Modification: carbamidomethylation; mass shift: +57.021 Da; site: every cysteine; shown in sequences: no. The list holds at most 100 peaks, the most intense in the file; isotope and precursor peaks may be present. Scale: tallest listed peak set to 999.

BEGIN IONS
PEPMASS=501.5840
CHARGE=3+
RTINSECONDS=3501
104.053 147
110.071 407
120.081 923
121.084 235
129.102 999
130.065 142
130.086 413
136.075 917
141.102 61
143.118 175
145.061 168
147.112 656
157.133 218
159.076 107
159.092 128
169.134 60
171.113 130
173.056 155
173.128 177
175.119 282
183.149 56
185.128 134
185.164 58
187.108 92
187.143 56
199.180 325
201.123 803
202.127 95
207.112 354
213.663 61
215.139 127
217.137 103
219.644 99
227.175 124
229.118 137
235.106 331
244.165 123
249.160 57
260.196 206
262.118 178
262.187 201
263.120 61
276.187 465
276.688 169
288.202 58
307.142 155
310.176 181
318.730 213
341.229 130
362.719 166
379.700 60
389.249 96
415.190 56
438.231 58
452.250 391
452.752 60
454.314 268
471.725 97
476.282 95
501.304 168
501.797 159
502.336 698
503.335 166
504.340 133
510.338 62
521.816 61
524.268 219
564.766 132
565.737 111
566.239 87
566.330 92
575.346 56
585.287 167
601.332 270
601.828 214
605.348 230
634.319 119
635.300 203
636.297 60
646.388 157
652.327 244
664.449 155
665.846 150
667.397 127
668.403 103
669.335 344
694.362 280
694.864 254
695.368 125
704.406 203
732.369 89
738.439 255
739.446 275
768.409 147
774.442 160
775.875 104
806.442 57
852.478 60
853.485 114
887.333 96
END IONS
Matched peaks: imm. H (110.071); imm. F (120.081); imm. F M+1 (121.084); y1-H2O (129.102); y1-NH3 (130.086); a2 (145.061); y1 (147.112); b2 (173.056); y3++ (187.143); y2 (260.196); y4 (510.338); b9++ (565.737); b9++ M+1 (566.239); y9++ (601.332); y9++ M+1 (601.828); y10++ (665.846); y11++ (694.362); y11++ M+1 (694.864); y11++ M+2 (695.368); y6 (738.439)
Best match: N[Deamidated]GECFRLDHLIK, very strong, 99%
Elemental formula: C65H103N19O20S | Calculated monoisotopic mass: 1501.7347 Da | Error: -3.0 ppm | Explained intensity: 30% | Cleavages seen: 8 of 11 | Protein match: Glycine--tRNA ligase (100123216, A0A7M7GBT4) | Residues the ladder does not order: C4-R6, L7-D8

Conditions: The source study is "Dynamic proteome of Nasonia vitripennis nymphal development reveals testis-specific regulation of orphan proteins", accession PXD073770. Species: Nasonia vitripennis. The protein sample was treated with trypsin for digestion. What were the spectra measured on? Q Exactive HF.